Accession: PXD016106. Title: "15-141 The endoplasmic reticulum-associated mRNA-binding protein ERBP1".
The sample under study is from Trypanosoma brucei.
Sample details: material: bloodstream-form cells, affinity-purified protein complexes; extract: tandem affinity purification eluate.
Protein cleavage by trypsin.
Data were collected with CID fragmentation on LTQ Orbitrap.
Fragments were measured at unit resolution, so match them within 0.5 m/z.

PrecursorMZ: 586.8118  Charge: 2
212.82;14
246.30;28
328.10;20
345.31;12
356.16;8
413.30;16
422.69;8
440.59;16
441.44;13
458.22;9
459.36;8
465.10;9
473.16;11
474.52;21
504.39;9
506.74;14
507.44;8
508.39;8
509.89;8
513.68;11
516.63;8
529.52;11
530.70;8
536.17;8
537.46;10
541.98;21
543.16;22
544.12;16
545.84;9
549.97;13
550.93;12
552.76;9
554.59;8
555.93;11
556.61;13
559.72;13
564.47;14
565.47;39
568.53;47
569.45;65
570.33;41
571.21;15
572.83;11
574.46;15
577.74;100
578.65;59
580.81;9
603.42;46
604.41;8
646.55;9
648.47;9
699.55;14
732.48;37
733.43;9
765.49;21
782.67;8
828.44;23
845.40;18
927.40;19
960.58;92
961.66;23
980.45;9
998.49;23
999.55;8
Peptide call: VLDLEEEVAR
P(correct): 99%
Alternative assignments: nothing close
Formula: C50H85N13O19
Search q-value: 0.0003
From protein: BRCT domain-containing protein (Tb08.10J17.750, Q580Y8)
Protein's organism: Trypanosoma brucei
Peak labels:
577.74,prec-H2O^2
960.58,y8
603.42,y5
732.48,y6
246.30,y2
961.66,y8+i
828.44,b7
998.49,b9
328.10,b3
927.40,b8
845.40,y7
413.30,a4
699.55,b6
345.31,y3
537.46,y9^2
980.45,b9-H2O
733.43,y6+i
999.55,b9+i
604.41,y5+i